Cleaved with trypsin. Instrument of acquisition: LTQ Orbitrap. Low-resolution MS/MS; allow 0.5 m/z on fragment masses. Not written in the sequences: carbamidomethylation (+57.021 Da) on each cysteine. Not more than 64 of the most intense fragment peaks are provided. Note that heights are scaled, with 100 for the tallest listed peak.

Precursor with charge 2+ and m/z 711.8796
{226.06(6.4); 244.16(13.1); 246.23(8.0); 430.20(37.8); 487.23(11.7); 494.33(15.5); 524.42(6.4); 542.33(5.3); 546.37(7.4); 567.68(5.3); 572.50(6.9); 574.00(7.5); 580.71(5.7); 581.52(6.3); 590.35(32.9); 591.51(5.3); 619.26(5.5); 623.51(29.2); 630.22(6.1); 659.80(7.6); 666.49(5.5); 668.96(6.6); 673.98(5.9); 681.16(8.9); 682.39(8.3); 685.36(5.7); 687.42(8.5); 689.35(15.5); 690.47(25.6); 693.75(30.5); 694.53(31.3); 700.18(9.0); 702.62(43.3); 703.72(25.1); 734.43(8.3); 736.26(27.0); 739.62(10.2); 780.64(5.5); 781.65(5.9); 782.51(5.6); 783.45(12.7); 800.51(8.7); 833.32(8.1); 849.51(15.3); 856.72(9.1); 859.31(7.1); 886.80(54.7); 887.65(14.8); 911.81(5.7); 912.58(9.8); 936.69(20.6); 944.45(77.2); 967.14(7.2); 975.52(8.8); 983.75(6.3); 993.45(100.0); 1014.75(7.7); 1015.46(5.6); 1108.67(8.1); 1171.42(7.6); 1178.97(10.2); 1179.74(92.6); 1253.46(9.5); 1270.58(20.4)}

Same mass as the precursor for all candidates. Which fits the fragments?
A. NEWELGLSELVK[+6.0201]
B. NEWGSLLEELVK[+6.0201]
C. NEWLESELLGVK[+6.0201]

B, sequence NEWGSLLEELVK[+6.0201]. For the b and y ions, the match counts are 10 for A, 16 for B and 7 for C.

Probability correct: 0.99
Explained peaks: 226.06 = b2-H2O | 244.16 = b2 | 430.20 = b3 | 487.23 = b4 | 494.33 = y4 | 546.37 = a5 | 590.35 = y10²⁺ | 623.51 = y5 | 687.42 = b6 | 702.62 = p-H2O²⁺ | 736.26 = y6 | 783.45 = b7-NH3 | 800.51 = b7 | 849.51 = y7 | 912.58 = b8-NH3 | 936.69 = y8 | 975.52 = y9-H2O | 993.45 = y9 | 1171.42 = b10 | 1179.74 = y10 | 1270.58 = b11